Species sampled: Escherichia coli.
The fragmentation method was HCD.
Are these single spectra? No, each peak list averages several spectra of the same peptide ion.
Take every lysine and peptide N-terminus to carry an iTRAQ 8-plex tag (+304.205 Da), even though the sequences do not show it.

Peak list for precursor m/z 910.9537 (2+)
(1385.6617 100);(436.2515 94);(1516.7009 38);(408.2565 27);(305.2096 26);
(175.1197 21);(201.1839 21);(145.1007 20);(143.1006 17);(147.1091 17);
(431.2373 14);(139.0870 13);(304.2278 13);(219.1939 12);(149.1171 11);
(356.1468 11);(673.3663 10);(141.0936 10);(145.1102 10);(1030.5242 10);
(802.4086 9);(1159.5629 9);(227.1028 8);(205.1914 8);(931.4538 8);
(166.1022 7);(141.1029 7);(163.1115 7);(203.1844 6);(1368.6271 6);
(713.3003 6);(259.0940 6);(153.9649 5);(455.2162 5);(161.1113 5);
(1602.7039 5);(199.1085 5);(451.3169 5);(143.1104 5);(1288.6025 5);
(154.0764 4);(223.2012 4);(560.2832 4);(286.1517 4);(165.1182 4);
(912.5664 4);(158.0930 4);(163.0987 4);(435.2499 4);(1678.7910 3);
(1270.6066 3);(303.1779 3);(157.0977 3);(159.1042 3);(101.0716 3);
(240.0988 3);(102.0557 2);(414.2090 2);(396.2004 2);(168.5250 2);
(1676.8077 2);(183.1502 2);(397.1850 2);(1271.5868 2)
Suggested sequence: MPEEVEELEQQR
Confidence: 99%
Modifications: only the fixed ones
Matched intensity: 58%
Backbone bonds with an ion: 11 of 11
From protein: Protein translocase subunit SecA (secA, P10408)
Location: 833-844
Organism: Escherichia coli
Residues whose order the peaks leave open: none
Explained peaks: {"101.0716": "imm. Q", "102.0557": "imm. E", "158.0930": "y1-NH3+", "175.1197": "y1+", "199.1085": "internal-PE-CO", "227.1028": "internal-PE", "259.0940": "internal-EE", "286.1517": "y2-NH3+", "303.1779": "y2+", "305.2096": "intact tag", "356.1468": "internal-PEE", "408.2565": "a1+", "414.2090": "y3-NH3+", "431.2373": "y3+", "436.2515": "b1+", "455.2162": "internal-PEEV", "560.2832": "y4+", "673.3663": "y5+", "713.3003": "internal-PEEVEE", "802.4086": "y6+", "931.4538": "y7+", "1030.5242": "y8+", "1159.5629": "y9+", "1270.6066": "y10-H2O+", "1271.5868": "y10-NH3+", "1288.6025": "y10+", "1368.6271": "y11-NH3+", "1385.6617": "y11+"}